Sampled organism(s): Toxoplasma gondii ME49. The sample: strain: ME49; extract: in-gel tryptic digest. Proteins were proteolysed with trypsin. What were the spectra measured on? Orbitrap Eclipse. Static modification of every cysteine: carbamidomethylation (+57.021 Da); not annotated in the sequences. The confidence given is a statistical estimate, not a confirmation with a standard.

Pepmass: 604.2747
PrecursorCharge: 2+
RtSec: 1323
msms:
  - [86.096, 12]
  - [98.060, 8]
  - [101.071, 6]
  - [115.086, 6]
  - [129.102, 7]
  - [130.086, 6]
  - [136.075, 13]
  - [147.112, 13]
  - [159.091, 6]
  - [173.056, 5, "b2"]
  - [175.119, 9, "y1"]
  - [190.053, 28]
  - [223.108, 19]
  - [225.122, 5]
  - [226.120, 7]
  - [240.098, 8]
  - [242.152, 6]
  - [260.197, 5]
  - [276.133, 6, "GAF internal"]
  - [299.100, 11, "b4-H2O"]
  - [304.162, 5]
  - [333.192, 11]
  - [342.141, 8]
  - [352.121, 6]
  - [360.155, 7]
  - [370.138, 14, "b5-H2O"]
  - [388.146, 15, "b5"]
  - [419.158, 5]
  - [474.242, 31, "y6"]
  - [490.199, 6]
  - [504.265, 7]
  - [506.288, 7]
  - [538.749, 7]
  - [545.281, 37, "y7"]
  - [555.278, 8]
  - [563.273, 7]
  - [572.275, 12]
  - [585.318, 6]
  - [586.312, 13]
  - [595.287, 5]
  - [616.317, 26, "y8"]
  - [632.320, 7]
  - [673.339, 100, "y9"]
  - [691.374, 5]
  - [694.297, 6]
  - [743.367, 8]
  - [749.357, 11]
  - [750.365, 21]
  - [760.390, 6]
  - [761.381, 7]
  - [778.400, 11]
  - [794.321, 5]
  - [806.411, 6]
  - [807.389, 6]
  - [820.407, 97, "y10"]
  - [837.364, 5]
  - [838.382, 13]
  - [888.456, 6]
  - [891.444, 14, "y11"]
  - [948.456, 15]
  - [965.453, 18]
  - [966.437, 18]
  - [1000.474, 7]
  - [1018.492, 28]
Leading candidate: DGSGAFGAAGAGGGR
Posterior probability: 0.99
Other candidates: nothing close
Modified residues: none
Theoretical neutral mass: 1206.5378 Da
Error: -2.4 ppm
Explained intensity: 43%
Backbone bonds with an ion: 8 of 14
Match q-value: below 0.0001
Protein match: SANT domain-containing protein (TGME49_237520, S8GDT4)
Location: 1014-1028
Order taken from the database: D1-G2, S3-G4, G10-G14